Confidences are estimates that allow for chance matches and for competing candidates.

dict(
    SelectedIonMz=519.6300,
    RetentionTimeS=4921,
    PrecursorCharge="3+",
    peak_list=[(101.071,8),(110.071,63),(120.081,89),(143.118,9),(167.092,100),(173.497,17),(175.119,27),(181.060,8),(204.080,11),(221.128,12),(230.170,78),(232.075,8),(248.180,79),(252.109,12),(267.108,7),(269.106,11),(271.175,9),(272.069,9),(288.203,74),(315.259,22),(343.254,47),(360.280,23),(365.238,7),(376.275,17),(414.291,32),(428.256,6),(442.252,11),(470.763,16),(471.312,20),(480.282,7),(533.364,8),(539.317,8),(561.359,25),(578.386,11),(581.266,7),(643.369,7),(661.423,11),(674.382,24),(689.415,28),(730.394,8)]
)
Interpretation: [+229.1629]-IAFQH[+57.0215]GITDLR 90%
Molecular formula: C67[13C]4H114N19[15N]O19; Theoretical neutral mass: 1555.8674 Da; Precursor mass error: +0.5 ppm; Bonds covered: 8 of 10; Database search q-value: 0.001; Order not fixed by the main ion series: I7-D9
Peaks accounted for:
F immonium	120.081
cleaved tag	230.170
y2+	288.203
H immonium	110.071
b1+	343.254
b2+	414.291
b4+	689.415
y1+	175.119
b3+	561.359
y6+	674.382
a1+	315.259
b6++	470.763
H[+57.0215]G internal	252.109
b5++	442.252
a4+	661.423
y2-NH3+	271.175
Q immonium	101.071
a3+	533.364

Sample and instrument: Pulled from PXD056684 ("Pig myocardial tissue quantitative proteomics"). Taxon: Sus scrofa domesticus. Cleavage enzyme: trypsin. These are HCD spectra acquired on Orbitrap Fusion.